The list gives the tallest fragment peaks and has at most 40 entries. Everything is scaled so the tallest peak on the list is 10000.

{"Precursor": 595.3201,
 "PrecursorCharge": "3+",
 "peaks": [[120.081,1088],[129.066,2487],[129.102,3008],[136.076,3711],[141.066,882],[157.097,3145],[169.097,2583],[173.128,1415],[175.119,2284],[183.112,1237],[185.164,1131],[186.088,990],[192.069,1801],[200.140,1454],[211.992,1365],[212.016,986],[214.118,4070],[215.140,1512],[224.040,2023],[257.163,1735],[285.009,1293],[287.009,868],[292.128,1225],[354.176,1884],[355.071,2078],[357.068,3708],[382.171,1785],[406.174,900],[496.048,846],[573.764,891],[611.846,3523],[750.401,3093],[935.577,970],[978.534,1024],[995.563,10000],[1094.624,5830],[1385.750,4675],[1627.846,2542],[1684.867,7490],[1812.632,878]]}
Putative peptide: VGGANYQVPVE(+14.02)VRPER, probability 0.30; alternatively VGGANYQVPVEVRPE(+14.02)R, probability 0.30; alternatively VGGANYQVPVEVR(+14.02)PER, probability 0.25
Species: Bacillus subtilis
Explained peaks, taking the likeliest candidate: 995.563 [y8], 1684.867 [y15], 1094.624 [y9], 1385.750 [y11], 214.118 [b3], 136.076 [immonium Y], 611.846 [y10^2+], 157.097 [b2], 750.401 [y12^2+], 129.102 [a2], 1627.846 [y14], 129.066 [internal GA], 175.119 [y1], 382.171 [b5-NH3], 292.128 [internal YQ], 978.534 [y8-NH3], 186.088 [internal AN], 406.174 [internal NYQ]

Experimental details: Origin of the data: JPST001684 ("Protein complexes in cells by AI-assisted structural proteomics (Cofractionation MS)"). The sample analysed here came from Bacillus subtilis subsp. subtilis str. 168. Sample details: strain: 168. Protein cleavage by trypsin. Instrument for these spectra: Q Exactive.